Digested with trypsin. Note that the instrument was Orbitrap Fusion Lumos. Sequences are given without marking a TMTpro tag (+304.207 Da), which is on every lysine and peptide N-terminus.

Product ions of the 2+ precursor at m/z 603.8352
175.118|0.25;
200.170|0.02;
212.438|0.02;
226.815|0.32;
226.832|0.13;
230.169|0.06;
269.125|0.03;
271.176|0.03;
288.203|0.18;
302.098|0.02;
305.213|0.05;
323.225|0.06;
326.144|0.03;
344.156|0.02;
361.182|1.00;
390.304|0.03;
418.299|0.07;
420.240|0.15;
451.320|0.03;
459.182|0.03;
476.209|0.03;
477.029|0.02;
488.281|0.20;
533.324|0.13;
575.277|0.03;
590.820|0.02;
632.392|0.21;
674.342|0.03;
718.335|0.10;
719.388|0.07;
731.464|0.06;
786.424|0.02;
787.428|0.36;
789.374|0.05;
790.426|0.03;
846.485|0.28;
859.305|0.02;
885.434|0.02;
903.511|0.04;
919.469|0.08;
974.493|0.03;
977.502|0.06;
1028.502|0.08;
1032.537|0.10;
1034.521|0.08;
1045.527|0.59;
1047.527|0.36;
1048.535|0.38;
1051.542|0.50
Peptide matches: {"DLVVDGER": 0.99}
Formula: C45[13C]7H88N12[15N]2O18 | Theoretical neutral mass: 1205.6577 Da | Precursor mass error: -1.5 ppm | Measured neutral mass: 1205.656 Da | Residues the ladder does not order: none
Marked peaks:
175.118  y1
361.182  y3
476.209  y4
575.277  y5
674.342  y6
787.428  y7
420.240  b1
533.324  b2
632.392  b3
731.464  b4
846.485  b5
903.511  b6
344.156  y3-NH3
459.182  y4-NH3
302.098  internal DGE
305.213  intact tag